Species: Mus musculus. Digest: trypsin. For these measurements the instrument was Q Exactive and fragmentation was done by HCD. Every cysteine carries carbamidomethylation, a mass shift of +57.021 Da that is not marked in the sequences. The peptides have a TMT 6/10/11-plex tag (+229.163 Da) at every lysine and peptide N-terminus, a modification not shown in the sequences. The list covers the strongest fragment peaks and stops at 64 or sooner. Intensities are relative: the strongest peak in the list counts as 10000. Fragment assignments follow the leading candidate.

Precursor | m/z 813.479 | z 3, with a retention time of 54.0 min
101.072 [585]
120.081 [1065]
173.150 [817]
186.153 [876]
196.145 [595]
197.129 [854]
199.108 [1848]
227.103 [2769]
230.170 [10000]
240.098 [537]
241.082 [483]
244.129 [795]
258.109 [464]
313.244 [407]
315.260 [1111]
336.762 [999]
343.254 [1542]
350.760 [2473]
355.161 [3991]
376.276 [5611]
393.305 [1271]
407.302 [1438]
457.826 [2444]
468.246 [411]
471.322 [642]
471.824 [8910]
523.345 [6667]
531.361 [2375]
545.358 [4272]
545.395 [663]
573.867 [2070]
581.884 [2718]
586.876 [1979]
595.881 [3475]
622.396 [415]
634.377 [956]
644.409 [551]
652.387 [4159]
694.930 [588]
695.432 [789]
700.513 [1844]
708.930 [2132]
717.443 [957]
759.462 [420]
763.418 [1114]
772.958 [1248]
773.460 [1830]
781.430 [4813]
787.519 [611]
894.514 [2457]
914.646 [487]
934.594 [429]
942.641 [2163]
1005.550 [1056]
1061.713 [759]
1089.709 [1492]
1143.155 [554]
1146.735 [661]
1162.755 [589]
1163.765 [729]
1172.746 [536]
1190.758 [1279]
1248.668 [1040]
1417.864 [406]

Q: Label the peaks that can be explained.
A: immonium Q (101.07), immonium F (120.08), internal TP (199.11), internal PE (227.10), whole tag (230.17), internal EQ-H2O (240.10), internal EQ (258.11), a1 (315.26), b1 (343.25), b2²⁺ (350.76), internal PEQ (355.16), y1 (376.28), b3²⁺ (407.30), internal PEQI (468.25), b4²⁺ (471.82), y2 (523.35), b5²⁺ (545.36), b6-H2O²⁺ (586.88), b6²⁺ (595.88), y3-H2O (634.38), b7²⁺ (644.41), y3 (652.39), b2 (700.51), b8²⁺ (708.93), y4-H2O (763.42), b9²⁺ (772.96), b9²⁺ M+1 (773.46), y4 (781.43), y5 (894.51), a4 (914.65), b4 (942.64), y6-NH3 (1005.55), a5 (1061.71), b5 (1089.71), a6 (1162.76), a6 M+1 (1163.77), b6-H2O (1172.75), b6 (1190.76), y8 (1248.67)

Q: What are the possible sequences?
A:
  IKIEFTPEQIEEFK | confident